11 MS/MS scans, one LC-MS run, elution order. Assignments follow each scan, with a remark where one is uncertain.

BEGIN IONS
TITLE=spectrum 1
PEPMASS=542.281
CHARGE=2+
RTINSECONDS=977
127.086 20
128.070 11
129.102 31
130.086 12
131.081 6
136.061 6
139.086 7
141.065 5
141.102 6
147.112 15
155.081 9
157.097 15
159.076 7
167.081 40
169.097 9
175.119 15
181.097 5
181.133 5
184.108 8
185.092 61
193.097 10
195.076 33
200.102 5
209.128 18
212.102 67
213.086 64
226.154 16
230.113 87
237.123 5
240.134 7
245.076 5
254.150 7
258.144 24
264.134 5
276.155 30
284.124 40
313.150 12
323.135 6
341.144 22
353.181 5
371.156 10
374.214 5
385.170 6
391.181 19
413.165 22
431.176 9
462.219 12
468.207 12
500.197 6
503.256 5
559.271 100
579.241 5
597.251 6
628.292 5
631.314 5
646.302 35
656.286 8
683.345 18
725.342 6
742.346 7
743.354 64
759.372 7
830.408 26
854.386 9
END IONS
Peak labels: 175.12 y1+ +R, 374.21 y3+ +AQ, 503.26 y4+ +E, 631.31 y5+ +Q, 759.37 y6+ +Q, 830.41 y7+ +A, 155.08 b1+ +(+26)-Q, 254.15 b2+ +V, 742.35 y6-NH3+, 237.12 b2-NH3+, 127.09 a1+, 226.15 a2+
Rank 1: (+26)-QVAQQEAQR (unlikely)
Neutral mass: 1082.547 Da

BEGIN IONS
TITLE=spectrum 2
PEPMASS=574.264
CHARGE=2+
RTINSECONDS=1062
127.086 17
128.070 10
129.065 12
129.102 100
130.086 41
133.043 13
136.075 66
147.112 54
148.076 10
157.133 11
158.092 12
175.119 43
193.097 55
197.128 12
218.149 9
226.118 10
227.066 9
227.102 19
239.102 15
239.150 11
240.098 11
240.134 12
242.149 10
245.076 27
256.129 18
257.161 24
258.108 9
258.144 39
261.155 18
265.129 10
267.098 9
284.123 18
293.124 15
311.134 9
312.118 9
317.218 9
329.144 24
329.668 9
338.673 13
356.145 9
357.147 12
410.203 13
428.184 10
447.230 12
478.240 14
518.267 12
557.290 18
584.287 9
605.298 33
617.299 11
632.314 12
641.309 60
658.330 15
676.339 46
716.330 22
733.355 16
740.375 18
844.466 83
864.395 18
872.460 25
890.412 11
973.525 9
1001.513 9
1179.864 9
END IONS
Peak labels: 175.12 y1+ +R, 447.23 y4+ +GSQ, 518.27 y5+ +A, 605.30 y6+ +S, 733.36 y7+ +Q, 864.40 y8+ +M, 284.12 b2+ +(+26)-QE, 158.09 y1-NH3+, 716.33 y7-NH3+, 267.10 b2-NH3+, 127.09 a1+, 256.13 a2+
Rank 1: (+26)-QEMQSAGSQR (possible)
Neutral mass: 1146.513 Da

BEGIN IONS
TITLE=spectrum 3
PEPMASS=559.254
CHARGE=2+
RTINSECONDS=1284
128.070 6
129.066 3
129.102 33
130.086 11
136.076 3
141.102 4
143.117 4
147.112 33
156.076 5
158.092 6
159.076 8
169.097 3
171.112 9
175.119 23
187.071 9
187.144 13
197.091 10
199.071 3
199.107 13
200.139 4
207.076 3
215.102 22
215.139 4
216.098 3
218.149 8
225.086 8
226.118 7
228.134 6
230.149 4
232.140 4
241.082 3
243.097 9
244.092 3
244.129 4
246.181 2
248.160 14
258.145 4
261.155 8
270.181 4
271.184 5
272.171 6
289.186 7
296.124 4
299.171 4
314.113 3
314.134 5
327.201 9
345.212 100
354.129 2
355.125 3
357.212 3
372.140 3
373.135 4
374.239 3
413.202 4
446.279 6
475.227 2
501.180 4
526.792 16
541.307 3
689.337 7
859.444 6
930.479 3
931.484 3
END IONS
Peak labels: 147.11 y1+ +K, 261.16 y2+ +N, 374.24 y3+ +L, 243.10 b2+ +(+26)-ES, 372.14 b3+ +E, 501.18 b4+ +E, 129.10 y1-H2O+, 130.09 y1-NH3+, 244.13 y2-NH3+, 357.21 y3-NH3+, 225.09 b2-H2O+, 354.13 b3-H2O+, 128.07 a1+, 215.10 a2+, 355.13 int EEN-H2O, 373.14 int EEN
Rank 1: (+26)-ESEEENLNK (probable)
Monoisotopic mass: 1116.4935 Da
Protein's organism: Homo sapiens
Neutral mass: 1116.493 Da

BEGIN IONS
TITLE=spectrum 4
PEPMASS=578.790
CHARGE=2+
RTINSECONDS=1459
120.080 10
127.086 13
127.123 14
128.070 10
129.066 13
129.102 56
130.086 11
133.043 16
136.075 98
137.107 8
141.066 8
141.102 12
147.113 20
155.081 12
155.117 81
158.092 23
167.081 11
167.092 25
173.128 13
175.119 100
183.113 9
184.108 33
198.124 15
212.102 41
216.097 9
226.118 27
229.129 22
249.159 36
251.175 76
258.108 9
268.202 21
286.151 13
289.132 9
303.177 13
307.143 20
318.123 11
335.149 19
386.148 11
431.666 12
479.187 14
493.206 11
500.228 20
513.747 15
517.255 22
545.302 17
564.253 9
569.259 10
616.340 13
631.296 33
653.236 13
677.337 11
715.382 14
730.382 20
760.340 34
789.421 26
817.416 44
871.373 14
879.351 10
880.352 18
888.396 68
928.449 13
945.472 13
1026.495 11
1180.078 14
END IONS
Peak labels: 175.12 y1+ +R, 545.30 y4+ +LQE, 616.34 y5+ +A, 730.38 y6+ +N, 817.42 y7+ +S, 945.47 y8+ +Q, 141.07 b1+ +(+26)-N, 212.10 b2+ +A, 158.09 y1-NH3+, 286.15 y2-H2O+, 928.45 y8-NH3+, 184.11 a2+
Rank 1: (+26)-NAQSNALQER (probable)
Monoisotopic mass: 1155.5632 Da
Protein's organism: Homo sapiens
Neutral mass: 1155.565 Da

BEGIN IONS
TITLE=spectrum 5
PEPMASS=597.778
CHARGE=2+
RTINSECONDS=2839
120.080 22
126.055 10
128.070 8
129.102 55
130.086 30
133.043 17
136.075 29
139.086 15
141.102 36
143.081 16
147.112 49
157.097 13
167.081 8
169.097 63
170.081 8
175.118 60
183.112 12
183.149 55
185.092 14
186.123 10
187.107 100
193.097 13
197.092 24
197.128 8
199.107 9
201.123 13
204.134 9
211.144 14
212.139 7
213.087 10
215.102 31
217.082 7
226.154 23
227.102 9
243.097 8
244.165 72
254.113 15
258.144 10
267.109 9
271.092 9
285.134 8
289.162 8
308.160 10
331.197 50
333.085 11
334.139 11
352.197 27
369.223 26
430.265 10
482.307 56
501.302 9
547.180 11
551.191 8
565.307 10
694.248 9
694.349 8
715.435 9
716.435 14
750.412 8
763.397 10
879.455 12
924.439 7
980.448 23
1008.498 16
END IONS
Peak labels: 147.11 y1+ +K, 244.17 y2+ +P, 331.20 y3+ +S, 430.27 y4+ +V, 501.30 y5+ +A, 763.40 y7+ +DF, 980.45 y9+ +GC(cam), 215.10 b2+ +(+26)-ST, 547.18 b5+ +GC(cam)D, 694.25 b6+ +F, 129.10 y1-H2O+, 130.09 y1-NH3+, 226.15 y2-H2O+, 197.09 b2-H2O+, 254.11 b3-H2O+, 187.11 a2+, 258.14 int AVS, 333.09 int GC(cam)D, 334.14 int DFA, 120.08 Imm-F, 133.04 Imm-C(cam)
Rank 1: (+26)-STGC(cam)DFAVSPK (probable)
Monoisotopic mass: 1193.5387 Da
Protein's organism: Homo sapiens
Neutral mass: 1193.541 Da

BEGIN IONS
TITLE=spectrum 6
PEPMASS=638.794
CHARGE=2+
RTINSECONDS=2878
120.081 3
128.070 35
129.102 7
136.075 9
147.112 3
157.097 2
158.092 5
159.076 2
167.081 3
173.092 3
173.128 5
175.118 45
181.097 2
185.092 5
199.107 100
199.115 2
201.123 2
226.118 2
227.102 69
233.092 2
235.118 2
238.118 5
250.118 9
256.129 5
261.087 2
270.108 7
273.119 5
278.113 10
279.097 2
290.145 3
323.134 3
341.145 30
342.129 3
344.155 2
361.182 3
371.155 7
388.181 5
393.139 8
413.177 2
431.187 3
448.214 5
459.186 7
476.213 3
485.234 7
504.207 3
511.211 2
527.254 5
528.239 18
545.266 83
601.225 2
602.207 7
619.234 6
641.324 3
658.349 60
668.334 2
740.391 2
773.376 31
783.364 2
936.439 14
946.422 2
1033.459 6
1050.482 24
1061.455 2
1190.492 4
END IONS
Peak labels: 175.12 y1+ +R, 290.15 y2+ +D, 361.18 y3+ +A, 448.21 y4+ +S, 545.27 y5+ +P, 658.35 y6+ +I, 773.38 y7+ +D, 936.44 y8+ +Y, 1050.48 y9+ +N, 227.10 b2+ +(+26)-AE, 341.15 b3+ +N, 504.21 b4+ +Y, 619.23 b5+ +D, 158.09 y1-NH3+, 273.12 y2-NH3+, 344.16 y3-NH3+, 431.19 y4-NH3+, 527.25 y5-H2O+, 528.24 y5-NH3+, 641.32 y6-NH3+, 1033.46 y9-NH3+, 323.13 b3-H2O+, 601.23 b5-H2O+, 602.21 b5-NH3+, 199.11 a2+, 476.21 a4+, 157.10 int PS-CO, 159.08 int SA, 167.08 int PS-H2O, 185.09 int PS, 238.12 int PSA-H2O, 250.12 int NY-CO, 256.13 int PSA, 278.11 int NY, 279.10 int YD, 371.16 int PSAD, 393.14 int NYD, 136.08 Imm-Y
Rank 1: (+26)-AENYDIPSADR (probable)
Monoisotopic mass: 1275.5731 Da
Protein's organism: Homo sapiens
Neutral mass: 1275.573 Da

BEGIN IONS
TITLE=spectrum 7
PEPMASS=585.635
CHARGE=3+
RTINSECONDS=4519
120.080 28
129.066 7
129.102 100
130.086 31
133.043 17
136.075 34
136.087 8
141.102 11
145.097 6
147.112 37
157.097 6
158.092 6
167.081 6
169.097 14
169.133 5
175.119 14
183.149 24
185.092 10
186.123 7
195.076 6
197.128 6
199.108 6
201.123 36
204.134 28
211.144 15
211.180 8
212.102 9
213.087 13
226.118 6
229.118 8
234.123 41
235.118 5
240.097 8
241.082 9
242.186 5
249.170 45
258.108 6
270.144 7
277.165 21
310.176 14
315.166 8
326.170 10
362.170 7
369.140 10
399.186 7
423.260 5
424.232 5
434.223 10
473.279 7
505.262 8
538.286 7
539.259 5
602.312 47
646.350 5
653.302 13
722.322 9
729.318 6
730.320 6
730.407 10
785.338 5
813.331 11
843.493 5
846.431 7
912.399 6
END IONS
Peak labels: 147.11 y1+ +K, 204.13 y2+ +G, 434.22 y4+ +TE, 505.26 y5+ +A, 602.31 y6+ +P, 730.41 y7+ +K, 843.49 y8+ +L, 277.17 b2+ +(+26)-LH, 424.23 b3+ +F, 539.26 b4+ +D, 653.30 b5+ +N, 813.33 b6+ +C(cam), 912.40 b7+ +V, 129.10 y1-H2O+, 130.09 y1-NH3+, 186.12 y2-H2O+, 315.17 y3-H2O+, 249.17 a2+, 785.34 a6+, 270.14 int PAT, 399.19 int PATE, 120.08 Imm-F, 133.04 Imm-C(cam)
Rank 1: (+26)-LHFDNC(cam)VLKPATEGK (probable)
Monoisotopic mass: 1753.8821 Da
Protein's organism: Homo sapiens
Neutral mass: 1753.883 Da

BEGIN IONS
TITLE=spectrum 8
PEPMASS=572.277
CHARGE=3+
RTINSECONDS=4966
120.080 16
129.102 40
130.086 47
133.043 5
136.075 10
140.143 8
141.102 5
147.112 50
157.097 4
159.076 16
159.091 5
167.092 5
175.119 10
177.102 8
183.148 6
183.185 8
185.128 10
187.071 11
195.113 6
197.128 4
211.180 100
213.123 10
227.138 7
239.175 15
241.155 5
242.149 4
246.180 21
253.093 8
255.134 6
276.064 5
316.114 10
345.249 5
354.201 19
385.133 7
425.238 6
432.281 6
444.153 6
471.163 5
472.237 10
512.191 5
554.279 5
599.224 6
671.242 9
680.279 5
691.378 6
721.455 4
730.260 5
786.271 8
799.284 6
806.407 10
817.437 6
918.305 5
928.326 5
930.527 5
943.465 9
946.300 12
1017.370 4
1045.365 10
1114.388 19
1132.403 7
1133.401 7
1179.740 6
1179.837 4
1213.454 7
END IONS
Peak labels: 147.11 y1+ +K, 246.18 y2+ +V, 345.25 y3+ +V, 432.28 y4+ +S, 691.38 y6+ +C(cam)V, 806.41 y7+ +D, 943.47 y8+ +H, 472.24 y8++, 239.18 b2+ +(+26)-VL, 354.20 b3+ +D, 425.24 b4+ +A, 554.28 b5+ +E, 129.10 y1-H2O+, 130.09 y1-NH3+, 211.18 a2+, 159.08 int DA-CO, 187.07 int DA, 253.09 int HD, 276.06 int DC(cam), 316.11 int DAE, 471.16 int SMHD, 512.19 int HDC(cam)V, 133.04 Imm-C(cam)
Rank 1: (+26)-VLDAESMHDC(cam)VSVVK (probable)
Monoisotopic mass: 1713.8066 Da
Protein's organism: Homo sapiens
Neutral mass: 1713.809 Da

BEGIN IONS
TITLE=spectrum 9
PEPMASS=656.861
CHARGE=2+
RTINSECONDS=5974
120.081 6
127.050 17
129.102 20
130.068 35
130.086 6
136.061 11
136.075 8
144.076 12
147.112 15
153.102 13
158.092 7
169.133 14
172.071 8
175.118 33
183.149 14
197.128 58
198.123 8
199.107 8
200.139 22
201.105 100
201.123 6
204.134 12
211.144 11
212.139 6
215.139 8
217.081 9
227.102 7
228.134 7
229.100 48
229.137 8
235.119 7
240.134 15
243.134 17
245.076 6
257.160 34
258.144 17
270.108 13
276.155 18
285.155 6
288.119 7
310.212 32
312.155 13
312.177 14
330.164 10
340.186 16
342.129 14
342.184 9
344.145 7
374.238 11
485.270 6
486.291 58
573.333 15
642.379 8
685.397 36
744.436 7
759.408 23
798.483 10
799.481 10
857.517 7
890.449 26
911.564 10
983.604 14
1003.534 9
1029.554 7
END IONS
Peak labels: 147.11 y1+ +K, 276.16 y2+ +E, 486.29 y4+ +PL, 642.38 y6+ +GV, 229.10 b2+ +(+26)-AM, 342.18 b3+ +L, 129.10 y1-H2O+, 130.09 y1-NH3+, 258.14 y2-H2O+, 201.11 a2+, 310.21 int VPL, 312.16 int LES-H2O, 330.16 int LES, 340.19 int PLE
Rank 1: (+26)-AMLESIGVPLEK (probable)
Monoisotopic mass: 1311.7108 Da
Protein's organism: Homo sapiens
Neutral mass: 1311.707 Da

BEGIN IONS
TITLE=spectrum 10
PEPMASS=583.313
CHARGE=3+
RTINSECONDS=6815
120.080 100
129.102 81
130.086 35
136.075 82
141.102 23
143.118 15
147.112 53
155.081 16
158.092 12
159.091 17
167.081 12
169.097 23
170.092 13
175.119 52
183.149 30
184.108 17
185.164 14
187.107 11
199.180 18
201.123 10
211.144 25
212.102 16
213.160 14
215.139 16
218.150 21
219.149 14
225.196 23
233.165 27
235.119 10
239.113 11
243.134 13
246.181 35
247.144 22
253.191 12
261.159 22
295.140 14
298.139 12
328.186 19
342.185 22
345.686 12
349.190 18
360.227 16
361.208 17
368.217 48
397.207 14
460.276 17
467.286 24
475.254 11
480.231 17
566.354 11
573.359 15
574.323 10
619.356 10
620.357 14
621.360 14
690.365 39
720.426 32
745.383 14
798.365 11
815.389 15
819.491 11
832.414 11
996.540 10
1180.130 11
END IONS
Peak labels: 147.11 y1+ +K, 218.15 y2+ +A, 349.19 y3+ +M, 480.23 y4+ +M, 690.37 y6+ +PL, 345.69 y6++, 212.10 b2+ +(+26)-NA, 129.10 y1-H2O+, 130.09 y1-NH3+, 201.12 y2-NH3+, 295.14 b3-H2O+, 184.11 a2+
Rank 1: (+26)-NATVHPGLELPLMMAK (possible)
Neutral mass: 1746.917 Da

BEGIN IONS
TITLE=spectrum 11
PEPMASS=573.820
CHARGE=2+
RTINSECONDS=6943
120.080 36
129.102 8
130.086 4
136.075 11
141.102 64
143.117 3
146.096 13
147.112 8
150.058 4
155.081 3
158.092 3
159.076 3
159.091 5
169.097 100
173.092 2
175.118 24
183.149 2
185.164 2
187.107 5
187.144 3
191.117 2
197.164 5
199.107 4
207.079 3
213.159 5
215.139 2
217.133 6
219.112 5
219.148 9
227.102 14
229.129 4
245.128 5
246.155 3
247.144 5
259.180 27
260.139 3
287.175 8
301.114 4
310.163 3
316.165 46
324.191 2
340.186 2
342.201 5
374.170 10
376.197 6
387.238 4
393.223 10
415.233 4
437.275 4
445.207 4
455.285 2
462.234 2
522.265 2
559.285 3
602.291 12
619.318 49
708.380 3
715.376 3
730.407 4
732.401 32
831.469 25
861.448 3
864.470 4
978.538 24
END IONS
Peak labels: 175.12 y1+ +R, 246.16 y2+ +A, 393.22 y3+ +F, 522.27 y4+ +E, 619.32 y5+ +P, 310.16 y5++, 732.40 y6+ +L, 831.47 y7+ +V, 978.54 y8+ +F, 169.10 b2+ +(+26)-AA, 316.17 b3+ +F, 415.23 b4+ +V, 158.09 y1-NH3+, 229.13 y2-NH3+, 376.20 y3-NH3+, 602.29 y5-NH3+, 715.38 y6-NH3+, 141.10 a2+, 387.24 a4+, 185.16 int VL-CO, 191.12 int AF-CO, 199.11 int PE-CO, 213.16 int VL, 219.11 int AF, 219.15 int FV-CO, 227.10 int PE, 247.14 int FV, 340.19 int LPE, 374.17 int PEF, 445.21 int PEFA, 120.08 Imm-F
Rank 1: (+26)-AAFVLPEFAR (probable)
Monoisotopic mass: 1145.6233 Da
Protein's organism: Homo sapiens
Neutral mass: 1145.625 Da

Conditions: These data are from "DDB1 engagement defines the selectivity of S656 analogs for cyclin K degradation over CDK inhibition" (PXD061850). Species of origin: Homo sapiens. The study characterises S656, a molecular glue degrader that drives CRL4-dependent degradation of cyclin K, found in a phenotypic screen of primary acute myeloid leukemia specimens. Whole-proteome mass spectrometry compared OCI-AML5 cells treated for 5 hours with 8 µM S656 or DMSO vehicle in biological triplicate. Sample details: strain: OCI-AML5; material: cells. Protease used: trypsin. The instrument in this experiment was Q Exactive HF; ions were fragmented by HCD.